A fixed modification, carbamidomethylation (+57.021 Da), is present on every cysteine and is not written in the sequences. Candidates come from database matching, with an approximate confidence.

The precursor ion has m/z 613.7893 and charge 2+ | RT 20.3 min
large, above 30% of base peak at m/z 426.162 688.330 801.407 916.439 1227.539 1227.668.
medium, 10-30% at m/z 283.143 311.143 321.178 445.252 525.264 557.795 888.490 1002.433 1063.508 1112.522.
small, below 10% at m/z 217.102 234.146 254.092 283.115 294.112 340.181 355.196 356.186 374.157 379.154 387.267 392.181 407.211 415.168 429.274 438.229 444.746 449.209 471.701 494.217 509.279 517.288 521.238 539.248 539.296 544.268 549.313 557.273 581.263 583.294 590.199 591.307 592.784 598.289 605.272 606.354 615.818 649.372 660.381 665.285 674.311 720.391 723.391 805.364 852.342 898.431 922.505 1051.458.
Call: YFDLYGFSSK (very high)
Mods: none | Chemical formula: C60H79N11O17 | Calculated mass: 1225.5655 Da | Share of listed intensity explained: 49% | Bonds covered: 7 of 9 | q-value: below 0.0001 | Organism: Akkermansia muciniphila | Observed mass: 1225.564 Da
Fragment annotation: 234.146 -> y2 +SK, 321.178 -> y3 +S, 525.264 -> y5 +GF, 688.330 -> y6 +Y, 801.407 -> y7 +L, 916.439 -> y8 +D, 1063.508 -> y9 +F, 311.143 -> b2 +YF, 426.162 -> b3 +D, 539.248 -> b4 +L, 898.431 -> y8-H2O, 521.238 -> b4-H2O, 283.143 -> a2, 605.272 -> precursor-NH3++, 392.181 -> int DLY

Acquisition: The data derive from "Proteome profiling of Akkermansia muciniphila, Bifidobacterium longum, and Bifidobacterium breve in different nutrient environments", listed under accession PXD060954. Source organism: Akkermansia muciniphila ATCC BAA-835. The sample: strain: ATCC BAA-835; treatment: monoculture; medium: BHI base medium; material: cell pellet; time: 24 h. enzyme=trypsin. Instrument of acquisition: timsTOF Pro.